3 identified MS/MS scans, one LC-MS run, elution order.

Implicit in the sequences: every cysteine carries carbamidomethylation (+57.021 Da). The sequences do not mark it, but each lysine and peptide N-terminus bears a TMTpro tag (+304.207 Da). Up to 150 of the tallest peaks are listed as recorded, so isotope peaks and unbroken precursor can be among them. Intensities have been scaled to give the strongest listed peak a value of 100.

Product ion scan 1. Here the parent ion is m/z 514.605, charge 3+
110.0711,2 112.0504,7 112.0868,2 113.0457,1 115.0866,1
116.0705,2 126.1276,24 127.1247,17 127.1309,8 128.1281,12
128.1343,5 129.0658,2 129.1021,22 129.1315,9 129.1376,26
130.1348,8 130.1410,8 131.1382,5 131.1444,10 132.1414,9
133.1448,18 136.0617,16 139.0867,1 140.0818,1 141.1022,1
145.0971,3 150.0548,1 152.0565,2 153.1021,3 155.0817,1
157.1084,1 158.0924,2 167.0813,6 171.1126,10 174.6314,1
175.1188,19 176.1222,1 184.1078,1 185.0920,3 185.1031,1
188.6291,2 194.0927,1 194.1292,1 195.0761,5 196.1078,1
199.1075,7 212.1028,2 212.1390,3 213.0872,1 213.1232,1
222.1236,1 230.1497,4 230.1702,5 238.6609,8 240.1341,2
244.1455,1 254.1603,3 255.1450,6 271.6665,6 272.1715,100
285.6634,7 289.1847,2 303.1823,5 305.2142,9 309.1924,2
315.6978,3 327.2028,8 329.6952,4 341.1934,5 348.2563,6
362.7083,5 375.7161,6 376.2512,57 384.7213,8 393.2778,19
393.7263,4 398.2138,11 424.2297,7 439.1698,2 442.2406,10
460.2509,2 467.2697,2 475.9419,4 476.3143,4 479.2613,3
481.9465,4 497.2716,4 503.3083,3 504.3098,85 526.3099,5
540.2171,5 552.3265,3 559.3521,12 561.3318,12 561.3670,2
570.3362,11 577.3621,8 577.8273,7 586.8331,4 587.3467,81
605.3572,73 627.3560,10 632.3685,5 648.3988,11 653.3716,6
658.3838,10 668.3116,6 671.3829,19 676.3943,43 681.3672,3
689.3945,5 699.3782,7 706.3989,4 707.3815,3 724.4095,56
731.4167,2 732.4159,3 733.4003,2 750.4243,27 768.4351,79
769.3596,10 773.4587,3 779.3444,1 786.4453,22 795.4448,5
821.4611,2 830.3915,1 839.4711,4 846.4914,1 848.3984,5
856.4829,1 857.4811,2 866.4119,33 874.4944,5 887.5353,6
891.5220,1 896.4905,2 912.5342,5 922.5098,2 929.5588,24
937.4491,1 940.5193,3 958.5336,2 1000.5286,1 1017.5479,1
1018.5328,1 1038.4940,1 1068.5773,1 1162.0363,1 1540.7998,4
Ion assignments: 112.0868 imm(R-17), 126.1276 tag reporter, 127.1247 tag reporter, 127.1309 tag reporter, 128.1281 tag reporter, 128.1343 tag reporter, 129.0658 internal GA, 129.1315 tag reporter, 129.1376 tag reporter, 130.1348 tag reporter, 130.1410 tag reporter, 131.1382 tag reporter, 131.1444 tag reporter, 132.1414 tag reporter, 133.1448 tag reporter, 157.1084 y1-18, 158.0924 y1-17, 171.1126 internal GL, 175.1188 y1, 176.1222 y1+i, 254.1603 y2-18, 255.1450 y2-17, 272.1715 y2, 305.2142 intact tag, 348.2563 a1, 376.2512 b1, 384.7213 y8-98^2, 476.3143 a3, 481.9465 precursor-98^3, 504.3098 b3, 577.3621 a4, 587.3467 b4-18, 605.3572 b4, 648.3988 a5, 658.3838 b5-18, 676.3943 b5, 768.4351 y8-98, 839.4711 y9-98, 848.3984 y8-18, 866.4119 y8, 937.4491 y9, 940.5193 y10-98, 1038.4940 y10, 1068.5773 y12-98
Sequence: AGATASGLS(+79.97)GLPR [high]
Species: Rattus norvegicus
Stretches of unproven order: G2-A3, S6-L11

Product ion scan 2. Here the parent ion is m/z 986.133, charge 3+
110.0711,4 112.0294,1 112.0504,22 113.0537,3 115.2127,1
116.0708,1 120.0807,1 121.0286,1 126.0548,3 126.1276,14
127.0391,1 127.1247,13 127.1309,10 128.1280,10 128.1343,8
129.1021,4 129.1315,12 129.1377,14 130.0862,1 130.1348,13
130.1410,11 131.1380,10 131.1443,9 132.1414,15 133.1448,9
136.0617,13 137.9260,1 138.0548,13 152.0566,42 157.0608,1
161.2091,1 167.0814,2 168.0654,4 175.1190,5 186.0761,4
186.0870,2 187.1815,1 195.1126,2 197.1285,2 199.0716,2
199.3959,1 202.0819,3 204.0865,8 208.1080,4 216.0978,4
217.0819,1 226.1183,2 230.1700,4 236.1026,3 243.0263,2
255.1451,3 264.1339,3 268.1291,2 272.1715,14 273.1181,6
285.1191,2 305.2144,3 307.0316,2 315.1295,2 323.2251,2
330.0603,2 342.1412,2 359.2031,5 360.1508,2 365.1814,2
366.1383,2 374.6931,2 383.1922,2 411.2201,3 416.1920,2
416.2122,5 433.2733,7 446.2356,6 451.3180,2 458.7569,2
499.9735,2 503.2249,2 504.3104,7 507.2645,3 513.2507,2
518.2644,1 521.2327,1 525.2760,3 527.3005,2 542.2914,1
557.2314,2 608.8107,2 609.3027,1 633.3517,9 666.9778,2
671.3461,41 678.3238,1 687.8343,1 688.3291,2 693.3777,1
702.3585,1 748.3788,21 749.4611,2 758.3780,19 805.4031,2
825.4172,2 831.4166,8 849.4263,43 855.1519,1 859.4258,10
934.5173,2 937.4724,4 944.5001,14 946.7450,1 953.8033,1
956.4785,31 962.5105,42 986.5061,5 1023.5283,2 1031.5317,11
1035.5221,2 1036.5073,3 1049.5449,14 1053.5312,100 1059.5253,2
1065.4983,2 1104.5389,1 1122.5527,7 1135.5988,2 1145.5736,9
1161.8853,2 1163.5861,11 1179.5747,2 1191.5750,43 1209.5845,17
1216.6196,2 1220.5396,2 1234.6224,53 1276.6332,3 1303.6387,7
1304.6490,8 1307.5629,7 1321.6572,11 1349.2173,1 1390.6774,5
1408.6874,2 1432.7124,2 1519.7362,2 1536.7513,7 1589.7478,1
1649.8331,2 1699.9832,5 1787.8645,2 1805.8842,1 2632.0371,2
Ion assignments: 126.1276 tag reporter, 127.1247 tag reporter, 127.1309 tag reporter, 128.1280 tag reporter, 128.1343 tag reporter, 129.1315 tag reporter, 129.1377 tag reporter, 130.1348 tag reporter, 130.1410 tag reporter, 131.1380 tag reporter, 131.1443 tag reporter, 132.1414 tag reporter, 133.1448 tag reporter, 175.1190 y1, 186.0870 internal NA, 195.1126 internal PP, 199.0716 internal DT-18, 202.0819 internal SN, 216.0978 internal SQ, 217.0819 internal DT, 226.1183 internal PQ, 255.1451 y2-17, 272.1715 y2, 273.1181 internal SNA, 305.2144 intact tag, 359.2031 y3, 360.1508 internal SNAS, 383.1922 internal PPTS, 416.2122 internal TISN, 433.2733 b1, 446.2356 y4, 504.3104 b2, 518.2644 y10-18^2, 633.3517 b3, 671.3461 y6, 748.3788 b4, 758.3780 y7, 831.4166 b5-18, 849.4263 b5, 859.4258 y8, 934.5173 a6, 944.5001 b6-18, 956.4785 y9, 962.5105 b6, 1031.5317 b7-18, 1035.5221 y10-18, 1036.5073 y10-17, 1049.5449 b7, 1053.5312 y10, 1122.5527 y11-98, 1145.5736 b8-18, 1163.5861 b8, 1209.5845 y12-98, 1216.6196 b9-18, 1220.5396 y11, 1234.6224 b9, 1303.6387 b10-18, 1304.6490 b10-18+i, 1307.5629 y12, 1321.6572 b10, 1390.6774 b11-18, 1408.6874 b11, 1536.7513 b12, 1649.8331 b13, 1805.8842 b15-98
Sequence: QAEDTISNASSQLSS(+79.97)PPTSPQSSPR [high]
Species: Rattus norvegicus
Stretches of unproven order: P20-Q21

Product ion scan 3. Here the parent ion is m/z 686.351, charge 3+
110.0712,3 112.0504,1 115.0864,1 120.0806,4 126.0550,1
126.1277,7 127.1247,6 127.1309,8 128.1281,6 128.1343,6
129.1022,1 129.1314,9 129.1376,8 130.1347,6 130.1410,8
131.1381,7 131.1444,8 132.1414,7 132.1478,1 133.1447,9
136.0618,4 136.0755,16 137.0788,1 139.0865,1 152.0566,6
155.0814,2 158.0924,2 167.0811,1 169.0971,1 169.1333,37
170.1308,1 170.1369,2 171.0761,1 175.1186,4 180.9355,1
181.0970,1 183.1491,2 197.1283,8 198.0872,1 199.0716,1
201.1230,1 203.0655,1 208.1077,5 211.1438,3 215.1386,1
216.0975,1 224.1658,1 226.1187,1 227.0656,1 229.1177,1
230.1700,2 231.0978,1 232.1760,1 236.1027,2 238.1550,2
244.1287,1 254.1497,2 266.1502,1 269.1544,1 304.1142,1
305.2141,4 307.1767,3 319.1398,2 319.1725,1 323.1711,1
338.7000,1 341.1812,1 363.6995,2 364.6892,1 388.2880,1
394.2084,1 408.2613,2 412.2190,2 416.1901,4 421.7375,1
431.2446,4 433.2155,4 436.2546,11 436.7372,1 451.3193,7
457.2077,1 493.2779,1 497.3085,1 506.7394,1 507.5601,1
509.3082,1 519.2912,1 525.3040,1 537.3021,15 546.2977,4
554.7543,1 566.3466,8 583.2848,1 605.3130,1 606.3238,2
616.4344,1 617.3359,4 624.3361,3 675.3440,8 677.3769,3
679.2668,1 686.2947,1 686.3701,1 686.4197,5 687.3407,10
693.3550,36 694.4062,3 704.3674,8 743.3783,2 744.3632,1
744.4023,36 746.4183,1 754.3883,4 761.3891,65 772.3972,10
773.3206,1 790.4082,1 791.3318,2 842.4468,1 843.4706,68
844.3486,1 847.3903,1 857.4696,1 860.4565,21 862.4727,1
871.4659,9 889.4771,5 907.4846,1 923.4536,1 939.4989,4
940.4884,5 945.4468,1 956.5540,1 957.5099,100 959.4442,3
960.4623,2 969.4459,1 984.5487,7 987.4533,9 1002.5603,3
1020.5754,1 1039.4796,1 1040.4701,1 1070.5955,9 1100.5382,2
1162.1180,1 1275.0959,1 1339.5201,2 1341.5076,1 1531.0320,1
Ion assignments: 126.1277 tag reporter, 127.1247 tag reporter, 127.1309 tag reporter, 128.1281 tag reporter, 128.1343 tag reporter, 129.1314 tag reporter, 129.1376 tag reporter, 130.1347 tag reporter, 130.1410 tag reporter, 131.1381 tag reporter, 131.1444 tag reporter, 132.1414 tag reporter, 132.1478 tag reporter, 133.1447 tag reporter, 158.0924 y1-17, 169.1333 internal PV-28, 170.1369 internal PV-28+i, 175.1186 y1, 183.1491 internal LP-28, 197.1283 internal PV, 198.0872 internal GSA-18, 208.1077 y4-18^2, 211.1438 internal LP, 216.0975 internal GSA, 226.1187 internal VGS-18, 244.1287 internal VGS, 254.1497 internal PVG, 305.2141 intact tag, 319.1725 y3, 341.1812 internal PVGS, 408.2613 a1, 412.2190 internal PVGSA, 416.1901 y4-17, 433.2155 y4, 436.2546 b1, 509.3082 a2, 519.2912 b2-18, 525.3040 internal PVGSAI, 537.3021 b2, 546.2977 y5, 606.3238 b3-18, 617.3359 y6, 624.3361 b3, 693.3550 b4-98, 704.3674 y7, 743.3783 y8-18, 744.3632 y8-17, 761.3891 y8, 773.3206 b4-18, 790.4082 b5-98, 791.3318 b4, 842.4468 y9-18, 860.4565 y9, 889.4771 b6-98, 939.4989 y10-18, 940.4884 y10-17, 957.5099 y10, 969.4459 b6-18, 987.4533 b6, 1002.5603 b7-98, 1070.5955 y11, 1100.5382 b7
Sequence: MTSS(+79.97)PVLPVGSAINGSR [fairly high]
Species: Rattus norvegicus
Stretches of unproven order: P5-V6, G15-S16

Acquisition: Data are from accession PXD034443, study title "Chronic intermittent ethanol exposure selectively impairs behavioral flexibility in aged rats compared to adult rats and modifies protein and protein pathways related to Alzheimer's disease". Species sampled: Rattus norvegicus. Sample details: material: hippocampus; time: young adult (8 weeks old at start); extract: phosphopeptide enrichment; tmt mix: ethanol gavage and water gavage rats; fraction: 10. Digest: trypsin. The spectra were recorded on Q Exactive HF.